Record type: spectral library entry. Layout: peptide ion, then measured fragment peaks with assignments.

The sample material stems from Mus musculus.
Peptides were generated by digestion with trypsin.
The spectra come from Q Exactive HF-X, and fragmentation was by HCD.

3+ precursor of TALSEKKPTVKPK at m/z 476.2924
101.071 12
110.072 4
129.102 83 y1-H2O
130.086 5 y1-NH3
143.118 4
145.097 100 a2
147.113 14 y1
157.097 13
157.134 8
173.092 60 b2
175.119 5
201.123 4 LS internal
205.100 15
217.081 4 SE internal
226.154 18 y2-H2O
228.171 4 VK internal
231.097 7
233.095 7
240.134 12 EK-H2O internal
244.165 49 y2
257.197 8 KK internal
258.145 7 EK internal
288.203 7
298.176 5 PTV internal
312.156 4
335.219 15 y6++
345.176 4 SEK internal
363.735 6
372.263 8 y3
412.925 4
418.931 9 y11+++
426.273 10 KPTV internal
427.205 4
436.605 5
442.610 5 y12+++
454.233 10
463.311 6 y8++
464.284 3
469.906 7
470.287 5 precursor-H2O+++
473.272 9 SEKK internal
518.828 5 y9-H2O++
527.834 6 y9++
554.362 6 y5-H2O
562.341 7 y10-H2O++
571.350 56 y10++
586.357 10
618.888 15 y11-H2O++
619.288 8
627.893 67 y11++
651.418 7 y6-H2O
654.396 4
663.411 17 y12++
669.429 47 y6
718.372 16
720.392 5
726.459 5
770.434 5
797.526 11 y7
883.524 5
898.533 3
925.610 4
1011.611 8
1012.632 4
Probability: 0.99

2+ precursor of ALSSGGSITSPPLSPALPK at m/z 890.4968
129.102 25 y1-H2O
130.086 22 y1-NH3
136.076 31
157.097 7
157.134 10 a2
175.106 19
185.092 8
185.128 7 b2
201.124 6
203.102 15
237.124 8
242.150 6
244.165 31 y2
279.097 6
289.115 6 SSGG internal
302.842 6
322.188 8
348.155 6
358.207 7
395.229 7 SPPL internal
421.171 8
471.220 6
524.245 6
525.339 26 y5
542.256 13 b7-H2O
560.266 6 b7
603.281 6
612.372 9 y6
655.340 9 b8-H2O
676.403 20
682.330 36
692.388 6
699.381 12
748.932 6
763.439 6
781.352 8
798.467 17
822.508 6 y8
827.425 12
833.983 34
864.480 7
868.807 6
868.997 10
877.006 21
881.986 10 precursor-NH3++
882.501 17
896.378 11
919.560 100 y9
950.949 11
1006.594 33 y10
1007.616 15
1024.473 10
1051.525 6
1082.635 9
1095.037 6
1095.516 7
1107.640 51 y11
1153.519 9
1220.724 12 y12
1307.723 6
1363.648 74
1462.722 6
1563.729 6
1564.768 6
Probability: 0.99

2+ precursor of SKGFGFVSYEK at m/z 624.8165
110.072 14
120.081 30 imm F
126.055 13
129.102 100 y1-H2O
130.087 14 y1-NH3
136.076 10 imm Y
138.055 22
144.066 4
147.113 34 y1
168.066 8
171.113 5
175.119 5
186.076 8
198.124 6 b2-H2O
199.108 4 b2-NH3
204.086 15
214.119 3
216.134 18 b2
216.670 5
217.082 13
223.108 7
223.155 12
233.165 4
239.095 3
242.186 3
251.102 3
251.150 5
258.145 5 y2-H2O
260.197 18
273.155 3 b3
276.155 5 y2
361.187 4
364.150 42
365.153 54
392.229 3
407.264 9
408.268 21
418.265 3
432.231 3
439.218 5 y3
449.240 3
450.243 7
477.237 3
478.241 7 b9-H2O++
523.295 3
526.249 13 y4
580.313 3
581.303 7 y10++
590.348 3
591.358 4
592.357 17
606.331 5
772.387 3 y6
802.904 3
803.403 3
811.408 7
812.400 3
829.406 10 y7
867.955 4
932.504 3
976.470 4 y8
977.492 3
1033.497 22 y9
1045.588 19
Probability: 0.99